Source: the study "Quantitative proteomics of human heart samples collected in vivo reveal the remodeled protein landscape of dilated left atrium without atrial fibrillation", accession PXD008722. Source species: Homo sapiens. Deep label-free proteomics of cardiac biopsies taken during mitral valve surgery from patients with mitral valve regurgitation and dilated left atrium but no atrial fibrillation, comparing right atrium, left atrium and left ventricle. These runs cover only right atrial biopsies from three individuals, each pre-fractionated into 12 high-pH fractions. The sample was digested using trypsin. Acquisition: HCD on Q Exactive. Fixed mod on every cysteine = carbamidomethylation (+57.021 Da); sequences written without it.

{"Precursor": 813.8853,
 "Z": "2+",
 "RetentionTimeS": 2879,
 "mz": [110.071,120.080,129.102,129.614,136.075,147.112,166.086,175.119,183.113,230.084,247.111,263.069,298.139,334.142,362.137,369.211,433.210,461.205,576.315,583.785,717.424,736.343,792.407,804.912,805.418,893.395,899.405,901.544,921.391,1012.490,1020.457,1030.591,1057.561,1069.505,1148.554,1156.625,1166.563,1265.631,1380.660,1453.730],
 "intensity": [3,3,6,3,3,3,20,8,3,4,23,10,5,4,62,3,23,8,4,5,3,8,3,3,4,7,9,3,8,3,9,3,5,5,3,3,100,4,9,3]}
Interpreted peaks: 1166.563 [y10] | 362.137 [b3] | 247.111 [b2] | 433.210 [a4] | 263.069 [M(+15.99)D internal] | 899.405 [y7] | 1380.660 [y12] | 461.205 [b4] | 736.343 [y6] | 129.102 [y1-H2O] | 298.139 [b3-CH4SO] | 1069.505 [y9] | 583.785 [y10++] | 576.315 [y5] | 1265.631 [y11] | 334.142 [a3] | 183.113 [b2-CH4SO] | 1012.490 [y8] | 147.112 [y1] | 136.075 [imm Y] | 1148.554 [y10-H2O]
Leading candidate: VM(+15.99)DVPGLYCSGWVK, probability 99%
Mods: oxidation on M2 | Formula: C73H111N17O21S2 | Precursor error: -1.3 ppm | Backbone bonds with an ion: 9 of 13 | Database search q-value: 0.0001 | Organism: Homo sapiens | Observed mass: 1625.756 Da | Stretches of unproven order: V1-M2, S10-V13